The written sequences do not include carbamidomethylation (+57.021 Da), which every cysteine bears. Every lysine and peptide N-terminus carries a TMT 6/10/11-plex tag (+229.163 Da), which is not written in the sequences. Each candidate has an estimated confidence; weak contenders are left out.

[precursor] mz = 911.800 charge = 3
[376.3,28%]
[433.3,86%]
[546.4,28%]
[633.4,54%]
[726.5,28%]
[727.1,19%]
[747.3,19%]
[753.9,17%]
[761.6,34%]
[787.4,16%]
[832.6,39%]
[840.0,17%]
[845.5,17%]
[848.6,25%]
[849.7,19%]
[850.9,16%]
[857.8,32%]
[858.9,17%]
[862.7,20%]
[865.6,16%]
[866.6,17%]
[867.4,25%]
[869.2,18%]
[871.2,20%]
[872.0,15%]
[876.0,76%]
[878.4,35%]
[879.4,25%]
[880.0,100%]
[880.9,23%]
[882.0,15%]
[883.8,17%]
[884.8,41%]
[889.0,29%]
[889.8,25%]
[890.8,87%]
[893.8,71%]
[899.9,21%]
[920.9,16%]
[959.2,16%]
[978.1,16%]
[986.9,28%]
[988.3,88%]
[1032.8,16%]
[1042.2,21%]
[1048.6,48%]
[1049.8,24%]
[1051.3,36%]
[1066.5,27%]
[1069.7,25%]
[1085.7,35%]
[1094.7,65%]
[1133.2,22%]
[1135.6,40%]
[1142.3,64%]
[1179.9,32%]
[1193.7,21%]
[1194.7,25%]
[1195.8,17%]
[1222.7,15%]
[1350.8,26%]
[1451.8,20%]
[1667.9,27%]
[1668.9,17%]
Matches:
1) VESTTTSLSSQTSESM(+15.99)AQSLGK 99%
Molecular formula: C106[13C]8H195N27[15N]2O45S
Calculated mass: 2732.3792 Da
Share of listed intensity explained: 48%
Bond coverage: 15 of 21
Observed mass: 2732.378 Da
Residues whose order the peaks leave open: V1-T6, S13-E14
Fragment ions:
[376.3,28%] [y1]
[433.3,86%] [y2]
[546.4,28%] [y3]
[633.4,54%] [y4]
[726.5,28%] [b12^2+]
[727.1,19%] [unknown]
[747.3,19%] [b5 or y12-18^2+]
[753.9,17%] [unknown]
[761.6,34%] [y5]
[787.4,16%] [unknown]
[832.6,39%] [y6]
[840.0,17%] [unknown]
[845.5,17%] [unknown]
[848.6,25%] [b6]
[849.7,19%] [unknown]
[850.9,16%] [unknown]
[857.8,32%] [unknown]
[858.9,17%] [unknown]
[862.7,20%] [unknown]
[865.6,16%] [unknown]
[866.6,17%] [unknown]
[867.4,25%] [unknown]
[869.2,18%] [b15-18^2+]
[871.2,20%] [unknown]
[872.0,15%] [unknown]
[876.0,76%] [unknown]
[878.4,35%] [b15^2+]
[879.4,25%] [unknown]
[880.0,100%] [unknown]
[880.9,23%] [unknown]
[882.0,15%] [unknown]
[883.8,17%] [unknown]
[884.8,41%] [unknown]
[889.0,29%] [unknown]
[889.8,25%] [unknown]
[890.8,87%] [unknown]
[893.8,71%] [unknown]
[899.9,21%] [y15^2+]
[920.9,16%] [unknown]
[959.2,16%] [unknown]
[978.1,16%] [b17-18^2+]
[986.9,28%] [b17^2+]
[988.3,88%] [unknown]
[1032.8,16%] [unknown]
[1042.2,21%] [b18-18^2+]
[1048.6,48%] [b8]
[1049.8,24%] [b8 isotope]
[1051.3,36%] [b18^2+]
[1066.5,27%] [y8]
[1069.7,25%] [unknown]
[1085.7,35%] [b19-18^2+]
[1094.7,65%] [b19^2+]
[1133.2,22%] [unknown]
[1135.6,40%] [b9]
[1142.3,64%] [b20-18^2+]
[1179.9,32%] [b21^2+]
[1193.7,21%] [unknown]
[1194.7,25%] [unknown]
[1195.8,17%] [unknown]
[1222.7,15%] [b10]
[1350.8,26%] [b11]
[1451.8,20%] [b12]
[1667.9,27%] [b14]
[1668.9,17%] [b14 isotope]

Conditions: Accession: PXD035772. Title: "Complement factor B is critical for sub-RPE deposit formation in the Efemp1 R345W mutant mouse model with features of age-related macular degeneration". The sample was sourced from Mus musculus. Cleavage enzyme: trypsin. Instrument = Orbitrap Fusion Lumos; fragmentation = CID. Fragment tolerance: 0.5 m/z.